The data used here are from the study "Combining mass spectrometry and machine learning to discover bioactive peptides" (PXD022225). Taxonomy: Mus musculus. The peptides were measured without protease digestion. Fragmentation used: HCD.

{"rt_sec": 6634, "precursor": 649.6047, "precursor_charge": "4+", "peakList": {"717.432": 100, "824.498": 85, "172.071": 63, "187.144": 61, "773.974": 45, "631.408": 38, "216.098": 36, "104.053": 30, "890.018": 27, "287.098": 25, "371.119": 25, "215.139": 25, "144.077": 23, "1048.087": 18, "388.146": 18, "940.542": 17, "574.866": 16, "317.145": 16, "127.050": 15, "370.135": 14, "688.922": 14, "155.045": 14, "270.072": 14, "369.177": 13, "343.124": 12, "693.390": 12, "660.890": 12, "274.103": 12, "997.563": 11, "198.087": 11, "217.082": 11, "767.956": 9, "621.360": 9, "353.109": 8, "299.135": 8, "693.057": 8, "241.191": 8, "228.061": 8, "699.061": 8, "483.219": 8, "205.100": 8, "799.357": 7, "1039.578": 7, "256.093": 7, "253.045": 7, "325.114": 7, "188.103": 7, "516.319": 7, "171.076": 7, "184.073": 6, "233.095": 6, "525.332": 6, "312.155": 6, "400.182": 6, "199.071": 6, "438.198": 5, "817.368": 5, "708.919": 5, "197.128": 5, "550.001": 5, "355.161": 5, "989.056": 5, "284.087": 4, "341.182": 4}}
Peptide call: NGDTITNTMTLGDIVYKRVSKRI (confidence 99%)
PTMs: none
Molecular formula: C111H191N33O36S
Theoretical neutral mass: 2594.3850 Da
Precursor error: +1.8 ppm
Matched intensity: 84%
Bond coverage: 14 of 22
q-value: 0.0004
Protein's organism: Mus musculus
Stretches of unproven order: N1-G2, Y16-I23
Matched peaks: 525.332 (y8++), 574.866 (y9++), 631.408 (y10++), 688.922 (y11++), 717.432 (y12++), 773.974 (y13++), 516.319 (y13+++), 824.498 (y14++), 550.001 (y14+++), 890.018 (y15++), 940.542 (y16++), 997.563 (y17++), 1048.087 (y18++), 699.061 (y18+++), 172.071 (b2), 287.098 (b3), 388.146 (b4), 817.368 (b8), 708.919 (y12-NH3++), 989.056 (y17-NH3++), 1039.578 (y18-NH3++), 155.045 (b2-NH3), 270.072 (b3-NH3), 370.135 (b4-H2O), 371.119 (b4-NH3), 483.219 (b5-H2O), 799.357 (b8-H2O), 144.077 (a2), 187.144 (internal TI-CO), 188.103 (internal TN-CO), 197.128 (internal TI-H2O), 198.087 (internal TN-H2O), 199.071 (internal DT-H2O), 205.100 (internal TM-CO), 215.139 (internal TI), 216.098 (internal TN), 217.082 (internal DT), 233.095 (internal TM), 256.093 (internal GDT-H2O), 274.103 (internal GDT), 299.135 (internal TNT-H2O), 317.145 (internal TNT), 104.053 (immonium M)